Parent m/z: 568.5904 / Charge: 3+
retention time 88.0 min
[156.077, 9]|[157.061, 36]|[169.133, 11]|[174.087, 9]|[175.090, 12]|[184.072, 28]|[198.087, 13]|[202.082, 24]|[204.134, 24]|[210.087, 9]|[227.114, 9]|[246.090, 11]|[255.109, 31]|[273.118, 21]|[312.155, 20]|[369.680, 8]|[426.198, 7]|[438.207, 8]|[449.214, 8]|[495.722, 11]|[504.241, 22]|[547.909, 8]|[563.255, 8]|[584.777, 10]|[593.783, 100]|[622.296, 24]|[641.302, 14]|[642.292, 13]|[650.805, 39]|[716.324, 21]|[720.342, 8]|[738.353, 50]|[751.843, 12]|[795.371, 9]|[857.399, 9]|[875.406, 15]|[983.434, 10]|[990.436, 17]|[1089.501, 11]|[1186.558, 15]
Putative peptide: (+57.02)-GSAMNPVDHPHGGGEGK
Conf.: 0.70
Precursor neutral mass: 1702.749 Da
Ions assigned:
- a(2), 174.09
- b(2)-H2O, 184.07
- b(2), 202.08
- y(2), 204.13
- internal MN, 246.09
- b(3)-H2O, 255.11
- b(3), 273.12
- internal PVD, 312.16
- y(8)++, 369.68
- internal NPVD, 426.20
- y(9)++, 438.21
- internal PVDH, 449.21
- y(10)++, 495.72
- y(6), 504.24
- y(12)-H2O++, 584.78
- y(12)++, 593.78
- y(7), 641.30
- y(13)-NH3++, 642.29
- y(13)++, 650.81
- y(14)++, 716.32
- y(8)-H2O, 720.34
- y(8), 738.35
- y(15)++, 751.84
- y(9)-H2O, 857.40
- y(9), 875.41
- y(10), 990.44
- y(11), 1089.50
- y(12), 1186.56

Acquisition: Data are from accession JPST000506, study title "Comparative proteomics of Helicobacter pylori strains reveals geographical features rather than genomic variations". Recorded for this sample: organism: Helicobacter pylori. Enzyme: trypsin.